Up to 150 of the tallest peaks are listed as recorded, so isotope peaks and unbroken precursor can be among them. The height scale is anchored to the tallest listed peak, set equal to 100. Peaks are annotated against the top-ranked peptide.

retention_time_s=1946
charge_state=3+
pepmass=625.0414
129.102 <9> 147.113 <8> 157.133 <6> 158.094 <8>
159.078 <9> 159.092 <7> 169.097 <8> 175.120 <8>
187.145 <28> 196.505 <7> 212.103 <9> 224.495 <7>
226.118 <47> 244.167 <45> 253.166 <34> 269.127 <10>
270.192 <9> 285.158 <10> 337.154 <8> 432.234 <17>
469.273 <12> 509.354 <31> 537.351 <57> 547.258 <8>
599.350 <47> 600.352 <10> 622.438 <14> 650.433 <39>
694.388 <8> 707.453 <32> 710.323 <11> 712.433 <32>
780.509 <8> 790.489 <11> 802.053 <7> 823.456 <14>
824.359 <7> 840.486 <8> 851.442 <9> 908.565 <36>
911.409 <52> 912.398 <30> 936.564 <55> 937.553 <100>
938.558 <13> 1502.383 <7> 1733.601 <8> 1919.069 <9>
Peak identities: 129.102 y1-H2O, 147.113 y1, 169.097 int PA, 175.120 b3-H2O(2+), 226.118 int QP, 244.167 y2, 253.166 b2-NH3, 270.192 b2, 285.158 int GVQ, 469.273 y9(2+), 509.354 a5, 537.351 b5, 599.350 y6, 600.352 y6 13C, 622.438 a6, 650.433 b6, 707.453 b7, 712.433 y7, 790.489 b8-H2O, 823.456 y8-NH3, 840.486 y8, 908.565 a9, 936.564 b9, 937.553 y9, 938.558 y9 13C
Match: IRPAVIGTQPQLGVQAPK - confident
Molecular formula: C84H145N25O23
Error: +4.2 ppm
Matched intensity: 71%
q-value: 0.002
Observed mass: 1872.102 Da
Residues whose order the peaks leave open: I1-R2, P3-V5, T8-Q9, G13-A16

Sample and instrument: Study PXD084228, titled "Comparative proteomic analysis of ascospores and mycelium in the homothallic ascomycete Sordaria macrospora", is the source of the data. The sample was prepared from Sordaria macrospora. Experimental condition: genotype: wild type; medium: SWG medium. The protease here was trypsin. MS instrument: Q Exactive HF | fragmentation: HCD.